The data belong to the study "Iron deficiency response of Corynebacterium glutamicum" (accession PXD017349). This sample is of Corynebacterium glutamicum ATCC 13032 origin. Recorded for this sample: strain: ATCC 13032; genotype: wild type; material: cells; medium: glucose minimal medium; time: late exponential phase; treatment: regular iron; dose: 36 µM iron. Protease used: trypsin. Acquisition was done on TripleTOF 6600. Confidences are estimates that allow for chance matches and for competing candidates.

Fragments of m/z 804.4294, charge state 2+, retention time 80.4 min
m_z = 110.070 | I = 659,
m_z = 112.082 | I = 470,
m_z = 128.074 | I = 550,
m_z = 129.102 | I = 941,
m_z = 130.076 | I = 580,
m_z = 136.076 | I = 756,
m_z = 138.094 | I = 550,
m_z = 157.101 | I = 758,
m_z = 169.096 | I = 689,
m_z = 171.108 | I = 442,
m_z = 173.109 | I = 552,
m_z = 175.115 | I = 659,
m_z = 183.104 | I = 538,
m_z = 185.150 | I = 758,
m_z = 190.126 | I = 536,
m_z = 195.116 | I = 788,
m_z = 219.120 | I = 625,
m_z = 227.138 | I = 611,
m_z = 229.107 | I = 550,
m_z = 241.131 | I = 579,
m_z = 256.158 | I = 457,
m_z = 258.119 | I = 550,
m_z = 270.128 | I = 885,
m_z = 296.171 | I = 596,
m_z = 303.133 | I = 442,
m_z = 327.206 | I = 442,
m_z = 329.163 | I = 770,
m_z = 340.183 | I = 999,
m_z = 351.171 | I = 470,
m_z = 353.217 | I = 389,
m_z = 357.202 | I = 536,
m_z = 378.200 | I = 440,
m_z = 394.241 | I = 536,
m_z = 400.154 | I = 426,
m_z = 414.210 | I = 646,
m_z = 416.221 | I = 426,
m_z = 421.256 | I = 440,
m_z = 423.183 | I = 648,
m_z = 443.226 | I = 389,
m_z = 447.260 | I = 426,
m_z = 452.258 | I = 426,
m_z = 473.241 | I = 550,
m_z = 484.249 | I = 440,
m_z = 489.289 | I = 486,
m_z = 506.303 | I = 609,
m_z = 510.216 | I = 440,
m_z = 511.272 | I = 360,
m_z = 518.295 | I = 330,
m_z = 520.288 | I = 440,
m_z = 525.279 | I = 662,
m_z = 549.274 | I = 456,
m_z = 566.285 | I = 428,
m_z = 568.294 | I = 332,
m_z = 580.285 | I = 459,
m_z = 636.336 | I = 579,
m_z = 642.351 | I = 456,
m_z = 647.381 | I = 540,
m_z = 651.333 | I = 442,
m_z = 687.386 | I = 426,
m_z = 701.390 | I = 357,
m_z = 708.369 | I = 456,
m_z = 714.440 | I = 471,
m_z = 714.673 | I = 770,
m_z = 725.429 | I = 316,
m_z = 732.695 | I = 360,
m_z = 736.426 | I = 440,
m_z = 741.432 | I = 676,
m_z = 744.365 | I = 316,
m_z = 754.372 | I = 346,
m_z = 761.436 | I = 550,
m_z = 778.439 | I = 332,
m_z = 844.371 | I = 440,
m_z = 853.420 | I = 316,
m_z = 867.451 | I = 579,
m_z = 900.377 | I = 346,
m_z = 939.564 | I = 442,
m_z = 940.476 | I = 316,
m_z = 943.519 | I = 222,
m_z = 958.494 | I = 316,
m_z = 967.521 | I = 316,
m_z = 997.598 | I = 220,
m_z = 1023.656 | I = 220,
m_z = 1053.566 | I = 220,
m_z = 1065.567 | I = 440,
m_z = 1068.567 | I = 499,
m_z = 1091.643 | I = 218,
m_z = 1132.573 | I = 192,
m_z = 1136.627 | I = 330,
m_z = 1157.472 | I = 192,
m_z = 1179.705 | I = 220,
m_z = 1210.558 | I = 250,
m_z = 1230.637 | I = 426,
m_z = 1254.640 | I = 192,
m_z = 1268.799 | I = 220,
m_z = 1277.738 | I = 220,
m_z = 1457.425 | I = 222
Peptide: TGAEIAVVIGGGNFFR
Reliability: probable
Modifications: none
Elemental formula: C73H114N20O21
Theoretical neutral mass: 1606.8467 Da
Precursor error: -1.5 ppm
Protein: Uridylate kinase (pyrH, P59004)
Residues: 49-64
Protein's organism: Corynebacterium glutamicum
Fragment annotation:
754.37,y(7)
867.45,y(8)
1136.63,y(11)
642.35,b(7)
566.29,y(4)-NH3
525.28,b(6)-H2O